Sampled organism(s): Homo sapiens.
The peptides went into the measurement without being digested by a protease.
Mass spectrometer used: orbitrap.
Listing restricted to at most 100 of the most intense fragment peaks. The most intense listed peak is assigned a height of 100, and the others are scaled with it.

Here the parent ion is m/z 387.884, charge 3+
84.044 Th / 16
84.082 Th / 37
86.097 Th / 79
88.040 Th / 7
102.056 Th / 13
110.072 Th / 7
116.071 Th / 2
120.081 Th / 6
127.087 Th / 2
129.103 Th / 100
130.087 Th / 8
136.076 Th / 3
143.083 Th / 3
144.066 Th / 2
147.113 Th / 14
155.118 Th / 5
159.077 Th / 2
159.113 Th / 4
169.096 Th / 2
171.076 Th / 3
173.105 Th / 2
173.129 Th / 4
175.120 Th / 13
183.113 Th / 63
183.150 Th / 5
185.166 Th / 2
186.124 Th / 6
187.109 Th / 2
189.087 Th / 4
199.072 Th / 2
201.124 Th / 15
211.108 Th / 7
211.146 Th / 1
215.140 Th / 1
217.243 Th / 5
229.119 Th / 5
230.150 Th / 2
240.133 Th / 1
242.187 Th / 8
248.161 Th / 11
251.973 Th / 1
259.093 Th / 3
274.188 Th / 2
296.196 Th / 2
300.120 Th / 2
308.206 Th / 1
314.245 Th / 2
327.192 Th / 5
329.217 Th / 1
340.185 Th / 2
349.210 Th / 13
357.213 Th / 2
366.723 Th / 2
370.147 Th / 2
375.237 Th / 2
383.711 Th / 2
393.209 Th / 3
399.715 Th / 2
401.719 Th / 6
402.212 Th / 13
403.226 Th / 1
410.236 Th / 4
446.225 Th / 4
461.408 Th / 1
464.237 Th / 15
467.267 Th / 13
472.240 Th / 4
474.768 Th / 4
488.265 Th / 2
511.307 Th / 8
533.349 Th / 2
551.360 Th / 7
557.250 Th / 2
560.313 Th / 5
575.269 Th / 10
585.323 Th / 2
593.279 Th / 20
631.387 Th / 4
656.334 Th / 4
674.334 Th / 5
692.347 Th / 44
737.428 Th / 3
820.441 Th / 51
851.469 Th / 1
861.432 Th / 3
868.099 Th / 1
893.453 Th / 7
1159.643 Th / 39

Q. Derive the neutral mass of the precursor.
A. 1160.630 Da, found by subtracting 1.00728 from the m/z and multiplying the difference by 3.

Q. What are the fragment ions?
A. 147.113 (y1+ +K); 248.161 (y2+ +T); 349.210 (y3+ +T); 464.237 (y4+ +D); 593.279 (y5+ +E); 692.347 (y6+ +V); 820.441 (y7+ +K); 467.267 (y8++ +I); 229.119 (b2+ +EV); 129.103 (y1-H2O+); 130.087 (y1-NH3+); 230.150 (y2-H2O+); 116.071 (y2-NH3++); 446.225 (y4-H2O+); 575.269 (y5-H2O+); 674.334 (y6-H2O+); 401.719 (y7-H2O++); 402.212 (y7-NH3++); 211.108 (b2-H2O+); 551.360 (b5-H2O+); 102.056 (a1+); 201.124 (a2+); 242.187 (internal-IK); 357.213 (internal-KVE); 472.240 (internal-KVED); 84.044 (Imm-E-H2O); 84.082 (Imm-K-NH3); 86.097 (Imm-L/I); 88.040 (Imm-D)

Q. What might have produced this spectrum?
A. EVIKVEDTTK (prob. 99%)

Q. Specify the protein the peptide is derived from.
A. Armadillo repeat-containing X-linked protein 5 (ARMCX5, Q6P1M9), residues 76 to 85.

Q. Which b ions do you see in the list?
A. b2.

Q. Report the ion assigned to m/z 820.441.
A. What appears at m/z 820.441 is y7+, namely the last 7 residues (KVEDTTK), charge 1+.